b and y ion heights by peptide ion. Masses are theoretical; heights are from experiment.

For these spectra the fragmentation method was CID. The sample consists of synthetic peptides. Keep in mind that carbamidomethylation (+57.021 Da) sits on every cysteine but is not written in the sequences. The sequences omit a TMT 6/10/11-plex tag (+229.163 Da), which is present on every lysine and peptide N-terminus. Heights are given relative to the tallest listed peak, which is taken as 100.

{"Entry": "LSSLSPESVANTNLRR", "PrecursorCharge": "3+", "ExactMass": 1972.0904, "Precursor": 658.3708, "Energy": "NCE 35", "x": [1159.618,1030.562,943.530,899.997,815.929,814.487,772.413,728.897,717.434,672.355,630.402,628.839,558.347,517.318,343.254], "rel_int": [6,12,19,100,44,6,19,6,75,6,44,19,6,12,12], "ion": ["y10","b8","b7","b15²⁺","y15²⁺","b6","y14²⁺","y13²⁺","b5","y12²⁺","b4","y11²⁺","y4","b3","b1"]}

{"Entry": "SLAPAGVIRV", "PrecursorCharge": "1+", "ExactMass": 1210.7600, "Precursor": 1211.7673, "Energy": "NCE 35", "x": [1094.688,938.587,895.572,825.503,782.488,726.435,711.451,669.413,614.398,598.376,543.361,501.323,486.340,430.286,387.271], "rel_int": [100,66,15,77,17,39,20,23,4,5,6,74,1,24,1], "ion": ["b9","b8","y9","b7","y8","b6","y7","b5","y6","b4","y5","b3","y4","b2","y3"]}

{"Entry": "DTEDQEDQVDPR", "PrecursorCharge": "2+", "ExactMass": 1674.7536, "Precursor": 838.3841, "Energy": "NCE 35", "x": [1404.596,1331.571,1289.569,1190.501,1101.481,1062.443,986.454,947.416,818.373,729.353,690.314,615.765,614.326,575.287,345.197,272.172], "rel_int": [100,4,5,3,3,30,13,5,3,4,27,3,17,4,3,37], "ion": ["b10","y11","b9","b8","y9","b7","y8","b6","b5","y6","b4","y10²⁺","y5","b3","b1","y2"]}

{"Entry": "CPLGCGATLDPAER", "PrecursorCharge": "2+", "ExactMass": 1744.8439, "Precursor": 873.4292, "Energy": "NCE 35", "x": [1571.740,1356.658,1274.607,1159.580,1146.521,1089.499,1046.496,945.448,929.469,817.390,801.410,700.362,678.832,657.359,600.338,487.254,472.251,390.201], "rel_int": [3,15,100,5,4,1,3,4,3,4,2,1,1,3,4,1,85,8], "ion": ["b13","y13","b10","b9","y11","y10","b8","b7","y9","b5","y7","y6","y13²⁺","b4","b3","b2","y4","b1"]}

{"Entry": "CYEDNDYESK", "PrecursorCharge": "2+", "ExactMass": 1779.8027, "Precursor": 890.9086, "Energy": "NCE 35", "x": [1405.542,1391.616,1318.510,1228.553,1189.467,1099.510,1026.404,984.484,911.377,870.441,797.334,755.414,682.307,592.350,553.264,463.308,390.201,376.276], "rel_int": [6,13,26,12,10,26,96,71,8,9,100,97,24,11,8,33,15,11], "ion": ["b9","y9","b8","y8","b7","y7","b6","y6","b5","y5","b4","y4","b3","y3","b2","y2","b1","y1"]}

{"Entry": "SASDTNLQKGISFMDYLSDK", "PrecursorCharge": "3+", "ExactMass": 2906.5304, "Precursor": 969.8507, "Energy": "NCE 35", "x": [1573.895,1504.755,1460.811,1447.734,1403.789,1334.650,1296.175,1266.638,1260.656,1247.618,1217.140,1209.125,1165.609,1159.627,1109.103,1100.550,1052.082,1046.532,1027.535,995.540,931.510,918.473,904.501,854.482,830.967,805.389,787.451,752.881,730.909,724.371,702.398,691.346,590.298,578.335,491.303,475.271,388.239,376.276,317.202], "rel_int": [2,9,1,3,2,21,7,59,6,9,2,8,16,45,24,14,7,10,100,5,10,17,18,51,11,11,34,1,32,1,22,12,34,14,5,4,3,37,3], "ion": ["b11","y11","b10","y10","b9","y9","y19²⁺","b19²⁺","y18²⁺","y8","y17²⁺","b18²⁺","b17²⁺","y16²⁺","y15²⁺","y7","y14²⁺","b8","b15²⁺","y13²⁺","y12²⁺","b7","b13²⁺","y5","b12²⁺","b6","b11²⁺","y11²⁺","b10²⁺","y10²⁺","b9²⁺","b5","b4","y3","y2","b3","b2","y1","b1"]}